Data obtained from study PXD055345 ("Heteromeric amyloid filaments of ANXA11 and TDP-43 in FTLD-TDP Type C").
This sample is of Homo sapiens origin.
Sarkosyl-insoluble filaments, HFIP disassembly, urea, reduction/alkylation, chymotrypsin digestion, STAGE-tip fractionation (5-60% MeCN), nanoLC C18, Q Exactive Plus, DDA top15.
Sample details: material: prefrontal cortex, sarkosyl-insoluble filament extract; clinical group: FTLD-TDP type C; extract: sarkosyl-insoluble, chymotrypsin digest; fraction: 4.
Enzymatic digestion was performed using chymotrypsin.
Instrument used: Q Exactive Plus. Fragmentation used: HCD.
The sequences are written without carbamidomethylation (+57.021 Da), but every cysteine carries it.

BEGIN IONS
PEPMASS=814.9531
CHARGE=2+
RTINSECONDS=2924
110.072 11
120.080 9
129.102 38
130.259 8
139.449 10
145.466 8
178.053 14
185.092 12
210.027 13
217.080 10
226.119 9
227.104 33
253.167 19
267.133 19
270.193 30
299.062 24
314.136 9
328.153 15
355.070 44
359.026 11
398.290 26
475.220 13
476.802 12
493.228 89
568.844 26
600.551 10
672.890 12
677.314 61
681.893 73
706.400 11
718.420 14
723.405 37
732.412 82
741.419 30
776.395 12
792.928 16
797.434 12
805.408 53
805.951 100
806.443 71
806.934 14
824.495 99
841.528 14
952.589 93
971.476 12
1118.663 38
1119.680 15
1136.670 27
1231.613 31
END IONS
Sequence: IRKPTLDKPSPETF
Probability: 99%
Error: -1.0 ppm | Cleavages seen: 7 of 13 | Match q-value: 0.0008 | Protein: Very-long-chain 3-oxoacyl-CoA reductase (HSD17B12, Q53GQ0) | Residues: 242-255 | Specificity: one end was not made by the enzyme
Assignments:
- y2, 267.133
- y4, 493.228
- y6, 677.314
- y7, 805.408
- y11, 1231.613
- b2, 270.193
- b3, 398.290
- b7, 824.495
- b8, 952.589
- b8^2, 476.802
- b10, 1136.670
- b10^2, 568.844
- b12^2, 681.893
- b13^2, 732.412
- y4-H2O, 475.220
- b2-NH3, 253.167
- b10-H2O, 1118.663
- b12-H2O^2, 672.890
- b13-H2O^2, 723.405
- prec-H2O^2, 805.951
- prec-NH3^2, 806.443
- int. PS, 185.092
- int. PE, 227.104
- int. SPE, 314.136
- imm. F, 120.080